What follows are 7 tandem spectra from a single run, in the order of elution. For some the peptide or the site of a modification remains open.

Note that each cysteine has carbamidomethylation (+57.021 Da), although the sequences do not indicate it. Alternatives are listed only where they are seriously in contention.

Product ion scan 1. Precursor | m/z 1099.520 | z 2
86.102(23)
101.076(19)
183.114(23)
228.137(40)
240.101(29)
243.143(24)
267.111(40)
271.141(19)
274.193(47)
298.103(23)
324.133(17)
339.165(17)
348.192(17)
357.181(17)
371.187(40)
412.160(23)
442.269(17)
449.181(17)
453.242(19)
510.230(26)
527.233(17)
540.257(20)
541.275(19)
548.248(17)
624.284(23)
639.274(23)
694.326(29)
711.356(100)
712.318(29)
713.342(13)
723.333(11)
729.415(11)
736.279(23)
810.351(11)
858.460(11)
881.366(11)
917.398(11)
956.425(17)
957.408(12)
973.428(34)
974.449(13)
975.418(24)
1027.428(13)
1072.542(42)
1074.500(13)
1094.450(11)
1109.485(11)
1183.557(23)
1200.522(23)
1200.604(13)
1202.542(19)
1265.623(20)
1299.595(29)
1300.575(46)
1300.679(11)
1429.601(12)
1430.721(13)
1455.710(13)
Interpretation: IEQVDGQEVQVFDNGHEVR (65%); IEQVN[Deamidated]GQEVQVFDNGHEVR (20%)
Measured neutral mass: 2197.025 Da
Ion assignments (top candidate): 711.356 y(6), 274.193 y(2), 1072.542 y(9), 371.187 b(3), 973.428 y(8), 694.326 y(6)-NH3, 1299.595 y(11), 243.143 b(2), 624.284 b(6)-H2O, 1183.557 y(10)-NH3, 453.242 b(4)-NH3, 339.165 internal EQV-H2O, 324.133 internal GHE, 357.181 internal EQV, 956.425 y(8)-NH3, 1200.604 y(10), 881.366 b(8)-H2O, 1109.485 b(10)-NH3

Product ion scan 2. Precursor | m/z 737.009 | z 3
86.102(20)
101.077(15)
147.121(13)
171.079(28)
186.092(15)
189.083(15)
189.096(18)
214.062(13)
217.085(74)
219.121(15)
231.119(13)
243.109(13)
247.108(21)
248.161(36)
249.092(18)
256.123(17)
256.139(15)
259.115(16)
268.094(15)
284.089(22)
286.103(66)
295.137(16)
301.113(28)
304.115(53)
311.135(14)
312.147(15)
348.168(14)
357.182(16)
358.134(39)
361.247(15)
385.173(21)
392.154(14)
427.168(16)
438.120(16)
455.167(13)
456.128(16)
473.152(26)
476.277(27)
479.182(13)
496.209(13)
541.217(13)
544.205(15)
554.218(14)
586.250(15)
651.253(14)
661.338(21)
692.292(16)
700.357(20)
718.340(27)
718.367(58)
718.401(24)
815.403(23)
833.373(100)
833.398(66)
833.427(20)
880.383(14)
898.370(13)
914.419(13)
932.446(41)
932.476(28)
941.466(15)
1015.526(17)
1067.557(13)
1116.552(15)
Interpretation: TDSVSNGPSALTM[Oxidation]VN[Deamidated]GGQDLTK (90%)
Modifications: oxidation on M13 and deamidation on N15; Cleavages seen: 9 of 21; Measured neutral mass: 2208.005 Da
Ion assignments: 217.085 b(2), 286.103 b(3)-H2O, 833.398 y(8), 718.367 y(7), 304.115 b(3), 358.134 internal N[Deamidated]GGQ, 248.161 y(2), 932.476 y(9), 301.113 internal GQD, 476.277 y(4), 815.403 y(8)-H2O, 385.173 b(4)-H2O, 661.338 y(6), 700.357 y(7)-H2O, 357.182 internal QDL, 189.083 a(2), 361.247 y(3), 586.250 b(6)-H2O, 1116.552 y(11)-CH4SO, 243.109 internal GGQ, 898.370 b(10)-H2O

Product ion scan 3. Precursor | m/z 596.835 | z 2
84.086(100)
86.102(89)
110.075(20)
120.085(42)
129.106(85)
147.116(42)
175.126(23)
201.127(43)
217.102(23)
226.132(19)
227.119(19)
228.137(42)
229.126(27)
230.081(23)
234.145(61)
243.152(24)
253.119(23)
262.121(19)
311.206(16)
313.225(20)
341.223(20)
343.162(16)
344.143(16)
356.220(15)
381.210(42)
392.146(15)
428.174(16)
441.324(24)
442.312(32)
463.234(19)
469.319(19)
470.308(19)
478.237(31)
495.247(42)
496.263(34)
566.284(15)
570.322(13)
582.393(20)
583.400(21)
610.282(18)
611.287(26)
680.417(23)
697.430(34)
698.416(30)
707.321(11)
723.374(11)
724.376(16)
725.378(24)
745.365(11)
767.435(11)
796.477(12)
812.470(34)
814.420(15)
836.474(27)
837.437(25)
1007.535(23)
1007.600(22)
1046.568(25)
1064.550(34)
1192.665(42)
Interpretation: KGGLILDN[Deamidated]FSK (80%); KGGLILDNFSK picked at isotope +1 (10%)
Deamidation and a 13C precursor both add about 1 Da.
Measured neutral mass: 1191.655 Da
Ion assignments (top candidate): 129.106 y(1)-H2O, 234.145 y(2), 147.116 y(1), 228.137 internal GGL, 381.210 y(3), 1192.665 p, 496.263 y(4), 697.430 b(7), 812.470 b(8), 1064.550 y(10), 478.237 y(4)-H2O, 611.287 y(5), 837.437 y(7), 1046.568 b(10), 243.152 b(3), 441.324 a(5), 680.417 b(7)-NH3, 1007.535 y(9), 341.223 internal GGLI, 582.393 b(6), 469.319 b(5), 344.143 internal LDN[Deamidated], 724.376 y(6), 356.220 b(4), 707.321 y(6)-NH3

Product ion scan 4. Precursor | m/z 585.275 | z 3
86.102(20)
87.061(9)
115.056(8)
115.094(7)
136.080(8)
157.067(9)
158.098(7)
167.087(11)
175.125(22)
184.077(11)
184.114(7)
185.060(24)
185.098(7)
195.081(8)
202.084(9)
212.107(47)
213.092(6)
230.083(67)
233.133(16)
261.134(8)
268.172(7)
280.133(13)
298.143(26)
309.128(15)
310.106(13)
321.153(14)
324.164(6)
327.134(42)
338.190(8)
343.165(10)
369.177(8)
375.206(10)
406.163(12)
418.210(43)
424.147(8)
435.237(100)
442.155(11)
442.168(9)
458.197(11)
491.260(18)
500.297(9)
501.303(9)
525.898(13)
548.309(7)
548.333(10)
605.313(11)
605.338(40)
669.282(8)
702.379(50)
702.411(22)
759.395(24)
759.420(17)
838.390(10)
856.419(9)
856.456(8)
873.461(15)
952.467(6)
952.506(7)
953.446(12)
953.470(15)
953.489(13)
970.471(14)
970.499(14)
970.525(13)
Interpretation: NN[Deamidated]IDPNDPNGPGLPYR (65%); N[Deamidated]NIDPNDPNGPGLPYR (30%)
Same sequence; the site is what is uncertain.
Measured neutral mass: 1752.803 Da
Ion assignments (top candidate): 435.237 y(3), 230.083 b(2), 702.379 y(6), 212.107 internal PN, 418.210 y(3)-NH3, 327.134 internal DPN, 605.338 y(5), 175.125 y(1), 759.420 y(7), 873.461 y(8), 970.499 y(9), 321.153 y(2)-NH3, 953.489 y(9)-NH3, 442.155 internal DPND, 458.197 b(4), 343.165 b(3), 856.419 y(8)-NH3, 202.084 a(2), 338.190 y(2), 669.282 b(6), 268.172 internal PGL, 548.309 y(4), 158.098 y(1)-NH3, 213.092 internal DP

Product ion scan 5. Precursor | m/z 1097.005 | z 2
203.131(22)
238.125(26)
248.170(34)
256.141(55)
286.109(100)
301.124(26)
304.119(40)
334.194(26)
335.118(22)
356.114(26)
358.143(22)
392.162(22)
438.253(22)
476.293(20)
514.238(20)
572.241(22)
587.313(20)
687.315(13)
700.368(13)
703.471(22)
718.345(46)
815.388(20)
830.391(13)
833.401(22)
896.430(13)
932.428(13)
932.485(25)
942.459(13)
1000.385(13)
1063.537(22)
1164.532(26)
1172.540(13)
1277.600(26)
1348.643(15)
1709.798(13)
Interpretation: TDSVSNGPSALTMVN[Deamidated]GGQDLTK (90%)
Modifications: deamidation on N15; Cleavages seen: 9 of 21; Measured neutral mass: 2191.995 Da
Ion assignments: 286.109 b(3)-H2O, 718.345 y(7), 304.119 b(3), 248.170 y(2), 1164.532 y(11), 1277.600 y(12), 932.485 y(9), 1063.537 y(10), 833.401 y(8), 587.313 y(5)-NH3, 815.388 y(8)-H2O, 1348.643 y(13), 700.368 y(7)-H2O

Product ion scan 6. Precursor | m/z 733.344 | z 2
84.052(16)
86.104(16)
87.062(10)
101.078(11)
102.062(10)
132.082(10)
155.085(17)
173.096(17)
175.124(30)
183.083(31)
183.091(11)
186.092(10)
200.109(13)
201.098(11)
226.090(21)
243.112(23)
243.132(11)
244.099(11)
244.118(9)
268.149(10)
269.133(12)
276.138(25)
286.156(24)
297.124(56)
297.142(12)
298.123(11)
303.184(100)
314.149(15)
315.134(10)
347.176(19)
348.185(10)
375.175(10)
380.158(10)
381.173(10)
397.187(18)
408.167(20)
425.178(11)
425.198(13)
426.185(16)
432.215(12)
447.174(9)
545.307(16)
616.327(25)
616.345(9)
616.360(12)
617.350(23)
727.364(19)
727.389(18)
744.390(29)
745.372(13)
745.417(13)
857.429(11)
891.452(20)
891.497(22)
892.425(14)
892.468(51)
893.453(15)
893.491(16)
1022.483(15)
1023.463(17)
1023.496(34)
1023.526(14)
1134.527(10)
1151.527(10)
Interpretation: EANQMFQ[Deamidated]ALEQR (95%)
Modifications: deamidation on Q7; Cleavages seen: 9 of 11; Measured neutral mass: 1464.673 Da
Ion assignments: 303.184 y(2), 297.124 b(3)-H2O, 892.468 y(7), 1023.496 y(8), 183.083 b(2)-H2O, 175.124 y(1), 286.156 y(2)-NH3, 408.167 internal MFQ[Deamidated], 727.364 y(6)-H2O, 173.096 a(2), 545.307 y(4), 314.149 internal ANQ, 745.372 y(6), 432.215 y(3), 425.178 b(4)-H2O, 298.123 b(3)-H2O isotope, 315.134 b(3), 1134.527 y(9)-NH3, 1151.527 y(9), 616.345 y(5)

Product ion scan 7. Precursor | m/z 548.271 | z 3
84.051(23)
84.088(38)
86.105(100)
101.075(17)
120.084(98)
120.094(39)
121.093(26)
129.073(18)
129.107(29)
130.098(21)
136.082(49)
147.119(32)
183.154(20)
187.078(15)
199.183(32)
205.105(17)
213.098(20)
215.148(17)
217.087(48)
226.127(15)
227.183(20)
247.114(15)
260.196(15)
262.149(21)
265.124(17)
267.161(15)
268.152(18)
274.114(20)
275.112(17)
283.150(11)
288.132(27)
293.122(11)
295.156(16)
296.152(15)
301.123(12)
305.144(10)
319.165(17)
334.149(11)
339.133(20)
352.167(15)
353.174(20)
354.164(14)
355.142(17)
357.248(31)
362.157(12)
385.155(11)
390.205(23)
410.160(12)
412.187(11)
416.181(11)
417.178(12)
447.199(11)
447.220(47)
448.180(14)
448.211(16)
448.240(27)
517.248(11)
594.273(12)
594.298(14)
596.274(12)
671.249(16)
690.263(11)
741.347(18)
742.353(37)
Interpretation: TDAKTGDIVFFGAGDK picked at isotope +1 (90%)
Modifications: none; Cleavages seen: 10 of 15; Measured neutral mass: 1641.791 Da (M+1 peak)
Ion assignments: 120.084 F immonium, 217.087 b(2), 447.220 y(5), 742.353 y(7) isotope, 147.119 y(1), 129.107 y(1)-H2O, 288.132 b(3), 390.205 y(4), 262.149 y(2), 741.347 y(7), 319.165 y(3), 594.298 y(6), 412.187 y(8)-NH3^2+, 517.248 b(5)

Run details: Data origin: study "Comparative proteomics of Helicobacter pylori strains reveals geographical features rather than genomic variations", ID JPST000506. Sample details: organism: Helicobacter pylori. Protease: trypsin.